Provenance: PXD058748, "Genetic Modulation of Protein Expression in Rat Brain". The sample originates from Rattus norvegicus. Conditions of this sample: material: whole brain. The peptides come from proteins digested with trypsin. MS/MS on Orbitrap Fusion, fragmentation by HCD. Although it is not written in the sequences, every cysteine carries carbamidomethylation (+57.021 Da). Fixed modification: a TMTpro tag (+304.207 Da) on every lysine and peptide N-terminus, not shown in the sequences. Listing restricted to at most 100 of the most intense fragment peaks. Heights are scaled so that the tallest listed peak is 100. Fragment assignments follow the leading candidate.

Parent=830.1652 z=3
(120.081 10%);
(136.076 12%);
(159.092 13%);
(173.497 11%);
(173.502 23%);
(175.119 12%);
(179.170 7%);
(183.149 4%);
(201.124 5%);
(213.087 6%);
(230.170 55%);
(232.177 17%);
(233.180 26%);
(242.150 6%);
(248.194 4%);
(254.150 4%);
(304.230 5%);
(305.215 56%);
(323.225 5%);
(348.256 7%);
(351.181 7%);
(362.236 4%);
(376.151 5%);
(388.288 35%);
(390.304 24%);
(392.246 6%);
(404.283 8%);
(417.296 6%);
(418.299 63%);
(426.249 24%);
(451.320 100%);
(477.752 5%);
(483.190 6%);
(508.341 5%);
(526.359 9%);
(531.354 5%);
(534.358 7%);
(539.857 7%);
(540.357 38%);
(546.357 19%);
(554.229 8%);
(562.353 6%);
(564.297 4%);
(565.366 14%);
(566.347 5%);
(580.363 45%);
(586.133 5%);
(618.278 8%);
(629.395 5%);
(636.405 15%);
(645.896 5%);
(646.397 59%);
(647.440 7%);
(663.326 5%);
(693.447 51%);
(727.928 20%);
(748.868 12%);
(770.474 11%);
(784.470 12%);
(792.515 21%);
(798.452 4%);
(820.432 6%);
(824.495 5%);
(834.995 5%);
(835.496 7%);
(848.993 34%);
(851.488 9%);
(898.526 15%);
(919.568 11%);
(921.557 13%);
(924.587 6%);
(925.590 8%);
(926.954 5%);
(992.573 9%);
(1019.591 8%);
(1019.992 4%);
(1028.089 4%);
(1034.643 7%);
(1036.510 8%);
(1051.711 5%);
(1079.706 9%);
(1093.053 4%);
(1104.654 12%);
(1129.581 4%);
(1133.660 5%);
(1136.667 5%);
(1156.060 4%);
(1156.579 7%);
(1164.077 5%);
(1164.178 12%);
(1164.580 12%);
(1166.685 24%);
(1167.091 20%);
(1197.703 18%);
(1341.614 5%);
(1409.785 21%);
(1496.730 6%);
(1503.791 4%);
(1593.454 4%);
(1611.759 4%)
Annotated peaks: 451.320 [y1 +K]; 580.363 [y2 +E]; 693.447 [y3 +L]; 792.515 [y4 +V]; 921.557 [y5 +E]; 1034.643 [y6 +L]; 1197.703 [y7 +Y]; 1409.785 [y9 +PD]; 418.299 [b1 +L]; 546.357 [b2 +Q]; 1079.706 [b4 +TK]; 540.357 [b4(2+)]; 646.397 [b6(2+) +PD]; 727.928 [b7(2+) +Y]; 784.470 [b8(2+) +L]; 848.993 [b9(2+) +E]; 898.526 [b10(2+) +V]; 1019.591 [b12(2+) +LE]; 562.353 [y2-18]; 629.395 [b3-18]; 531.354 [b4-18(2+)]; 390.304 [a1]; 1051.711 [a4]; 824.495 [p-17(3+)]; 213.087 [int PD]; 376.151 [int PDY]; 534.358 [int TK]; 618.278 [int PDYLE]; 136.076 [imm. Y]; 305.215 [tag ion]
Rank 1: LQTKPDYLEVLEK
Probability: 0.99
Modifications: only the fixed ones
Calculated monoisotopic mass: 2487.4770 Da
Intensity explained: 52%
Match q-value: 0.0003
Organism: Rattus norvegicus
Residues whose order the peaks leave open: T3-K4, P5-D6